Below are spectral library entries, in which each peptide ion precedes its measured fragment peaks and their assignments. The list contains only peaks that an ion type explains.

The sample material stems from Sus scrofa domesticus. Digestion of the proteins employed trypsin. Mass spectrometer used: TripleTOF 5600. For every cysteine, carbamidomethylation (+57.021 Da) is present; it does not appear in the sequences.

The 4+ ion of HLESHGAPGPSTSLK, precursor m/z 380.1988
223.157	8	a2
260.199	8	y2
302.647	8	b5^2
443.711	100	b9^2
448.276	14	y4
535.311	36	y5
586.276	6	b12^2
661.298	14	b6
714.325	6	b7-18
732.344	44	b7
Assignment confidence: 99%

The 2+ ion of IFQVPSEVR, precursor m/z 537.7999
101.071	2	imm. Q
120.082	4	imm. F
200.140	4	internal QV-28
228.134	2	internal QV
233.164	17	a2
261.158	9	b2
274.188	4	y2
276.135	6	internal FQ
294.161	3	y5^2
361.225	1	a3
375.201	2	internal FQV
389.218	25	b3
398.720	3	y7-18^2
407.726	4	y7^2
413.207	1	internal VPSE
481.260	4	y8^2
488.286	8	b4
490.265	2	y4
569.311	1	y5-18
570.286	3	y5-17
587.314	100	y5
686.384	36	y6
796.435	3	y7-18
797.415	6	y7-17
814.441	54	y7
961.512	10	y8
Assignment confidence: 99%

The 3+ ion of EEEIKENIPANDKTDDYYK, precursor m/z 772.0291
129.102	64	y1-18
136.077	18	imm. Y
147.112	18	y1
241.081	36	b2-18
259.089	27	b2
370.126	45	b3-18
388.140	73	b3
473.241	75	y3
485.276	55	internal IKEN
588.273	25	y4
656.302	24	y11-18^2
656.790	27	y11-17^2
665.308	64	y11^2
766.022	55	p-18^3
766.365	90	p-17^3
854.394	36	b7-18
872.395	64	b7
921.437	28	b16^2
932.447	36	y7
967.457	28	b8-18
985.490	100	b8
1047.464	61	y8
1161.497	27	y9
1232.558	25	y10
1311.570	36	y11-18
1329.584	90	y11
Assignment confidence: 99%